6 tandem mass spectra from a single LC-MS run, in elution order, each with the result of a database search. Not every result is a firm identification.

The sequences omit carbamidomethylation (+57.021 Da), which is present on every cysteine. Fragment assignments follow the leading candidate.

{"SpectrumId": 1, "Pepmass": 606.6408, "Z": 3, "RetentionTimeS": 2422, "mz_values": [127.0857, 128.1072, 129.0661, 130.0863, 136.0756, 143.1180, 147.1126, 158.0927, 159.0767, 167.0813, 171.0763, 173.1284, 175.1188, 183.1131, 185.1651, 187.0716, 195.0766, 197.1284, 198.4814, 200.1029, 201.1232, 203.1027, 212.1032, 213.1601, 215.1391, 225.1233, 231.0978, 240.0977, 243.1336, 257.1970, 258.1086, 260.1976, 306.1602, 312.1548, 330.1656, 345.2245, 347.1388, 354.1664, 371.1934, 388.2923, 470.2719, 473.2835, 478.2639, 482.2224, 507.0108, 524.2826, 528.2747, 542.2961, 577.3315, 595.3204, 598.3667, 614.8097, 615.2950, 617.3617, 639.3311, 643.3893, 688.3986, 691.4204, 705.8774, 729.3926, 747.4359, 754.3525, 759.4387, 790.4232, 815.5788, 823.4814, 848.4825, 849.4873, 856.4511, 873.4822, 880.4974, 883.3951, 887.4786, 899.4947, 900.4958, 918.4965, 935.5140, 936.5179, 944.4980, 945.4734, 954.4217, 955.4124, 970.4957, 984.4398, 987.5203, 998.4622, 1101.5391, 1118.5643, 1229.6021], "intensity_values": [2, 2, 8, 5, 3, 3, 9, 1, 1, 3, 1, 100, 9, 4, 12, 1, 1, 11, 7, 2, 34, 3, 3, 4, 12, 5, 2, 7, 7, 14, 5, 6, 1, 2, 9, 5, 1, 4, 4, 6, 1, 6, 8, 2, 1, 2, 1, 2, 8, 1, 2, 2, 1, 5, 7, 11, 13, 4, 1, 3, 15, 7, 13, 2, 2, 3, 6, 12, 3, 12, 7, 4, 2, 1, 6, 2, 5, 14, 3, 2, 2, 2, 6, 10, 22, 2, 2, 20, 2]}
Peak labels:
m/z 147.1126: y1
m/z 260.1976: y2
m/z 388.2923: y3
m/z 617.3617: y5
m/z 688.3986: y6
m/z 759.4387: y7
m/z 873.4822: y8
m/z 987.5203: y9
m/z 1118.5643: y10
m/z 201.1232: b2
m/z 330.1656: b3
m/z 130.0863: y1-17
m/z 856.4511: y8-17
m/z 970.4957: y9-17
m/z 1101.5391: y10-17
m/z 1229.6021: y11-17
m/z 614.8097: y11-18^2+
m/z 615.2950: y11-17^2+
m/z 183.1131: b2-18
m/z 312.1548: b3-18
m/z 173.1284: a2
m/z 215.1391: int LE-28
m/z 225.1233: int LE-18
m/z 240.0977: int EQ-18
m/z 243.1336: int LE
m/z 258.1086: int EQ
m/z 371.1934: int LEQ
Likeliest peptide: SLELEQMNNAANDKLK
P(correct): 0.99
Measured neutral mass: 1816.901 Da
Likely also present: AGFSTGIVTTTR, 2+, precursor 605.82. Ions: b2 129.0661, y1 175.1188, y4 478.2639, y5 577.3315, y7 747.4359, y8 848.4825, y9 935.5140

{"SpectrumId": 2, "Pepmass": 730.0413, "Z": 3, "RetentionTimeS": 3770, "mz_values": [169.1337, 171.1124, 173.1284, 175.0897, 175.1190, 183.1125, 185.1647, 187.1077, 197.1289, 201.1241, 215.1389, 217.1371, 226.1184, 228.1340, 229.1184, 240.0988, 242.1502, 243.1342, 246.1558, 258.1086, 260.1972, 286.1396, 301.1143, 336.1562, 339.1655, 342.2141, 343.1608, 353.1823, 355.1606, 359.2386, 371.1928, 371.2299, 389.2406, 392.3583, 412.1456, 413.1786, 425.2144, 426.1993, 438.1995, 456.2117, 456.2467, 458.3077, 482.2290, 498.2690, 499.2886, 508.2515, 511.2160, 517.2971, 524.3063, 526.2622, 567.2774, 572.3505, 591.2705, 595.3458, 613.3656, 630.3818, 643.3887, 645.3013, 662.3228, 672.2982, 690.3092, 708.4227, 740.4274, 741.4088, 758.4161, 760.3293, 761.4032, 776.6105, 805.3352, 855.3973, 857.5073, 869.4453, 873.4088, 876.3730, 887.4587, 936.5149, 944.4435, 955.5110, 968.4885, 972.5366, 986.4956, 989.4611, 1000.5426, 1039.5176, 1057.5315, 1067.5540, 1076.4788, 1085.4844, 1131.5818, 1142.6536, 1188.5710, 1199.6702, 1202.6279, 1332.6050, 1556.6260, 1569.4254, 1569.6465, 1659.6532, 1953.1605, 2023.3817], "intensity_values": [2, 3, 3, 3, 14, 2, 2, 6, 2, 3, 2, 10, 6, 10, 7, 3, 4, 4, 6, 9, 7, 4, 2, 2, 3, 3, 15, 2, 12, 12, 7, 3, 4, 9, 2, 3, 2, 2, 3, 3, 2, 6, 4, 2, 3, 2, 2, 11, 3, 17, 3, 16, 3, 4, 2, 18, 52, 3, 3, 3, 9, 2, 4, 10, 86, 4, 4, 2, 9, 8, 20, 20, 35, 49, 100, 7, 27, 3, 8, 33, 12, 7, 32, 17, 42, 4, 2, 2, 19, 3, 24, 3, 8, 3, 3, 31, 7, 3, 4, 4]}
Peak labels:
m/z 260.1972: y2
m/z 389.2406: y3
m/z 517.2971: y4
m/z 630.3818: y5
m/z 857.5073: y7
m/z 972.5366: y8
m/z 1142.6536: y10
m/z 1199.6702: y11
m/z 426.1993: b4
m/z 690.3092: b6
m/z 876.3730: b8
m/z 989.4611: b9
m/z 371.2299: y3-18
m/z 499.2886: y4-18
m/z 740.4274: y6-18
m/z 741.4088: y6-17
m/z 955.5110: y8-17
m/z 672.2982: b6-18
m/z 1085.4844: b11-18
Likeliest peptide: APQETYADIGGLDVQIQEIK
P(correct): 0.99
Measured neutral mass: 2187.102 Da

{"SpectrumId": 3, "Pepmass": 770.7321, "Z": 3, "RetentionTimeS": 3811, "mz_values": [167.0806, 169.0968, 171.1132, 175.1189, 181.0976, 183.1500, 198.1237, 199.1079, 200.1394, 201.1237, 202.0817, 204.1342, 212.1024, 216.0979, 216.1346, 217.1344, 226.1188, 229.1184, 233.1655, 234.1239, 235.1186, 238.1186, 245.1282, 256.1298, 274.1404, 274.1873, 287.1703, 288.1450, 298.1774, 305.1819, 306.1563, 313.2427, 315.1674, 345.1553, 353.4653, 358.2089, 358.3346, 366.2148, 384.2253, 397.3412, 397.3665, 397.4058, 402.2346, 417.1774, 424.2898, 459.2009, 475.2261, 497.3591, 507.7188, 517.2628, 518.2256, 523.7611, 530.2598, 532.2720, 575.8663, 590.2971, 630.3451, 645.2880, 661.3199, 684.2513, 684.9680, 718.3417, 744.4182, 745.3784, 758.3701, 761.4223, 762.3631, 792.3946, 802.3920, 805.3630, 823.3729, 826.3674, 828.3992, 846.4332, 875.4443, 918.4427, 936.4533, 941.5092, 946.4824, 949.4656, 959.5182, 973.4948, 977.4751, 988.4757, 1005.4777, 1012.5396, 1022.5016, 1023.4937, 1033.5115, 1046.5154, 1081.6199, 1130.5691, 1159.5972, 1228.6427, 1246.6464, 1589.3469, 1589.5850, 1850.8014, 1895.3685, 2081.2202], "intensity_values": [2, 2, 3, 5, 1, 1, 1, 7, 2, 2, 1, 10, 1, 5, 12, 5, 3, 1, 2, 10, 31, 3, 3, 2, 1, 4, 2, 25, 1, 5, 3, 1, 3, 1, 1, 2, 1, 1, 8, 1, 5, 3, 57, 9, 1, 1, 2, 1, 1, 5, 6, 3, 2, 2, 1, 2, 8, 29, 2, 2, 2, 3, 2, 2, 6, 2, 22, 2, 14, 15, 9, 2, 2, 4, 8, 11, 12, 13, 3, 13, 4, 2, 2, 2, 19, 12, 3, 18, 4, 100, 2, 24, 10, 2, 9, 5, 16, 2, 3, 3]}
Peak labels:
m/z 204.1342: y2
m/z 305.1819: y3
m/z 402.2346: y4
m/z 517.2628: y5
m/z 630.3451: y6
m/z 745.3784: y7
m/z 802.3920: y8
m/z 949.4656: y9
m/z 1046.5154: y10
m/z 523.7611: y10^2+
m/z 1159.5972: y11
m/z 235.1186: b2
m/z 306.1563: b3
m/z 823.3729: b8
m/z 936.4533: b9
m/z 1023.4937: b10
m/z 287.1703: y3-18
m/z 384.2253: y4-18
m/z 288.1450: b3-18
m/z 805.3630: b8-18
m/z 918.4427: b9-18
m/z 1005.4777: b10-18
m/z 1246.6464: b12-18
m/z 169.0968: int PA
m/z 171.1132: int PT-28
m/z 181.0976: int PT-18
m/z 198.1237: int SK-18
m/z 199.1079: int PT
m/z 201.1237: int LS
m/z 216.1346: int SK
m/z 217.1344: int PF-28
m/z 229.1184: int DL
m/z 238.1186: int PTG-18
m/z 245.1282: int PF
m/z 256.1298: int PTG
m/z 417.1774: int PFGD
m/z 518.2256: int PTFGD
m/z 530.2598: int PFGDL
m/z 645.2880: int PFGDLD
Likeliest peptide: HPAPTFGDLSKLPFGDLDPTGK
P(correct): 0.99
Measured neutral mass: 2309.174 Da

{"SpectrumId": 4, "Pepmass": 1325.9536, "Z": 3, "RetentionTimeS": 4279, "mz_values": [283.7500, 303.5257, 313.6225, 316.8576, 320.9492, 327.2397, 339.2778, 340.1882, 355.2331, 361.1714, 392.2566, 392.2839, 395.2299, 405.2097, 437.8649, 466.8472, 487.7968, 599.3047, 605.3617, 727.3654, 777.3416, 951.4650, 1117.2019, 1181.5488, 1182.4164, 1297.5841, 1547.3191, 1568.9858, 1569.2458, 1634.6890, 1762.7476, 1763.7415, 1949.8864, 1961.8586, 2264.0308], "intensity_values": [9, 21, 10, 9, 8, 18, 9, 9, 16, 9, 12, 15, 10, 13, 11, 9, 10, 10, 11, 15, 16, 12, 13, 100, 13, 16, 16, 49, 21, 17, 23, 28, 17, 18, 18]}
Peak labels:
m/z 405.2097: y4
m/z 777.3416: y7
m/z 1181.5488: y11
m/z 1762.7476: y16
m/z 2264.0308: y21
m/z 355.2331: b4
m/z 599.3047: b6
m/z 727.3654: b7
m/z 327.2397: a4
m/z 340.1882: int PLE
m/z 395.2299: int PSPL
m/z 1763.7415: y16 isotope
Likeliest peptide: AIAVEDQPSPLESFDLSTITVESSYDGPHLEQDSNGK
P(correct): 0.60
Measured neutral mass: 3974.839 Da

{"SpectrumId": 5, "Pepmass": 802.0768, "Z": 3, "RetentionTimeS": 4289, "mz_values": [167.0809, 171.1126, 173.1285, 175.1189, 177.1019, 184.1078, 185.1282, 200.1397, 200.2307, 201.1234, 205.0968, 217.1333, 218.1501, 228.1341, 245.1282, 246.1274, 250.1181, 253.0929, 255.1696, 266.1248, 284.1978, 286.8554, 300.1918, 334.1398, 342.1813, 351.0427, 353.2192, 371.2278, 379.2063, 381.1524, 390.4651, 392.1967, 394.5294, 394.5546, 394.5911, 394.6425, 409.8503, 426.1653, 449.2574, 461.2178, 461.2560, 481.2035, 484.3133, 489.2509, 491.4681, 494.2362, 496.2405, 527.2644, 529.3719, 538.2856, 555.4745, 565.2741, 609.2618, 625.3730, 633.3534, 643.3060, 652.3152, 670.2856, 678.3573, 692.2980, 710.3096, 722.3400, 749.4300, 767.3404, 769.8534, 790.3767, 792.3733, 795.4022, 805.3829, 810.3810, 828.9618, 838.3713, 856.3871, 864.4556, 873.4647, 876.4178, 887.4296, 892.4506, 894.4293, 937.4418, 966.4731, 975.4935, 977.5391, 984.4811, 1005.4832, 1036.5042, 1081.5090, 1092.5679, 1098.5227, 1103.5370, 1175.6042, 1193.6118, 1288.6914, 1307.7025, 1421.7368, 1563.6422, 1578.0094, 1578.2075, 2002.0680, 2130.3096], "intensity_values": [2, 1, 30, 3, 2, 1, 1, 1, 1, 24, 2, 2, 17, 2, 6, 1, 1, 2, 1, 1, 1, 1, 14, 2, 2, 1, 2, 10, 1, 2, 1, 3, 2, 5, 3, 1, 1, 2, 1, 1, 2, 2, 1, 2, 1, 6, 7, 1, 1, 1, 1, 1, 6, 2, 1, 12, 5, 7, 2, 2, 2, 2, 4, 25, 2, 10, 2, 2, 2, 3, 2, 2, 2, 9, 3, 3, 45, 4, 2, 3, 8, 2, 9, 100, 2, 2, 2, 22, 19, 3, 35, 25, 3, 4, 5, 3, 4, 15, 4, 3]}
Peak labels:
m/z 218.1501: y2
m/z 496.2405: y4
m/z 643.3060: y5
m/z 790.3767: y6
m/z 887.4296: y7
m/z 984.4811: y8
m/z 1098.5227: y9
m/z 201.1234: b2
m/z 300.1918: b3
m/z 371.2278: b4
m/z 484.3133: b5
m/z 749.4300: b8
m/z 864.4556: b9
m/z 977.5391: b10
m/z 1092.5679: b11
m/z 1193.6118: b12
m/z 200.1397: y2-18
m/z 966.4731: y8-18
m/z 353.2192: b4-18
m/z 1175.6042: b12-18
m/z 1288.6914: b13-18
m/z 173.1285: a2
m/z 171.1126: int VA
m/z 185.1282: int AI
m/z 217.1333: int PF-28
m/z 228.1341: int LN
m/z 245.1282: int PF
m/z 253.0929: int HD
m/z 266.1248: int GAH
m/z 284.1978: int LVA
m/z 342.1813: int PPF
m/z 379.2063: int IGAH
m/z 381.1524: int GAHD
m/z 392.1967: int PFF
m/z 426.1653: int FYD
m/z 481.2035: int HDLD
m/z 489.2509: int PPFF
m/z 652.3152: int PPFFY
m/z 670.2856: int PFFYD
m/z 767.3404: int PPFFYD
Likeliest peptide: SLVAIGAHDLDTLNPPFFYDAK
P(correct): 0.99
Measured neutral mass: 2403.209 Da

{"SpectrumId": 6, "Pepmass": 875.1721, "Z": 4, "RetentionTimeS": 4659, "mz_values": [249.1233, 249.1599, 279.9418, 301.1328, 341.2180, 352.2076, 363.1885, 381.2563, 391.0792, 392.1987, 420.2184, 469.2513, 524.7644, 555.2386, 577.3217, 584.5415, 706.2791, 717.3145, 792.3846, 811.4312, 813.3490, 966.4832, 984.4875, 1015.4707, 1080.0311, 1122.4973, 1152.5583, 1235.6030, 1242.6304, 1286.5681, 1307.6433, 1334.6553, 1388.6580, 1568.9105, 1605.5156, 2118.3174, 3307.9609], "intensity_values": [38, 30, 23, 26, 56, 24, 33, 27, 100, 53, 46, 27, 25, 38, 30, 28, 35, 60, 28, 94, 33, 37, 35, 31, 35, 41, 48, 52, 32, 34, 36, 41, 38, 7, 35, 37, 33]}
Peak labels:
m/z 363.1885: y3
m/z 577.3217: y5
m/z 811.4312: y7
m/z 1235.6030: y11
m/z 1015.4707: y18^2+
m/z 555.2386: b6-18
m/z 966.4832: b10-18
Likeliest peptide: LGTADDINALWANISTIDCFATDHAPHTISEK
P(correct): 0.60
Measured neutral mass: 3496.659 Da

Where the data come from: The biological source of the sample is Schistosoma mansoni. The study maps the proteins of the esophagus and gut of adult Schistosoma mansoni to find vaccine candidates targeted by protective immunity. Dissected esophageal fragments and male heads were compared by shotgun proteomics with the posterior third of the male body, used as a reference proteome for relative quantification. Recorded for this sample: material: esophageal fragment; time: adult, 45 days after mouse infection. The sample was digested using trypsin.